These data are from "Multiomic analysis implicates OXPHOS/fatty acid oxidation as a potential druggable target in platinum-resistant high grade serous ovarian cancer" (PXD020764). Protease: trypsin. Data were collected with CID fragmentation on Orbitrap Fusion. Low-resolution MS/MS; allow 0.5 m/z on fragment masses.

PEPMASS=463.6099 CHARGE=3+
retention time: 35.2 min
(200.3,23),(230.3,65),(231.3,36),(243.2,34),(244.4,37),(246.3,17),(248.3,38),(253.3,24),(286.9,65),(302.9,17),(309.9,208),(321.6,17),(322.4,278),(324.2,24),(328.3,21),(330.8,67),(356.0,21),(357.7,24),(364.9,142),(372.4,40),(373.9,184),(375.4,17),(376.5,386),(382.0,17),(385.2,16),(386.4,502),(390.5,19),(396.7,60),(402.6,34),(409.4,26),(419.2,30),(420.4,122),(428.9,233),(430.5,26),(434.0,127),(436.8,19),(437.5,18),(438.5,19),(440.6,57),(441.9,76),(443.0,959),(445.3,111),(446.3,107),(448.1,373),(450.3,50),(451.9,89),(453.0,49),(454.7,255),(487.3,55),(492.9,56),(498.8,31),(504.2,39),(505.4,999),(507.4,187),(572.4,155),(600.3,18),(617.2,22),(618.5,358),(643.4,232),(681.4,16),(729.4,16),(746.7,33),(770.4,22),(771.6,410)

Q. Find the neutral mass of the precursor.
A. Computed: 1387.808 Da. Method: (m/z − 1.00728) × 3.

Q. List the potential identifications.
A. (+229.16)-GDK(+42.01)AQIEK(+229.16) (99%)

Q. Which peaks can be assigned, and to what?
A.
309.9,y3++
322.4,b4++
364.9,y4-H2O++
373.9,y4++
376.5,y1
386.4,b5++
409.4,y5++
434.0,b6-H2O++
443.0,b6++
505.4,y2
507.4,b7++
572.4,b3
618.5,y3
643.4,b4
746.7,y4
771.6,b5

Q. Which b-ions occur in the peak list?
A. b3, b4, b5, b6 and b7.

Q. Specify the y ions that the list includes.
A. y1, y2, y3, y4 and y5.

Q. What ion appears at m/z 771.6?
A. m/z 771.6 is b5: the first 5 residues (GDKAQ), charge 1+.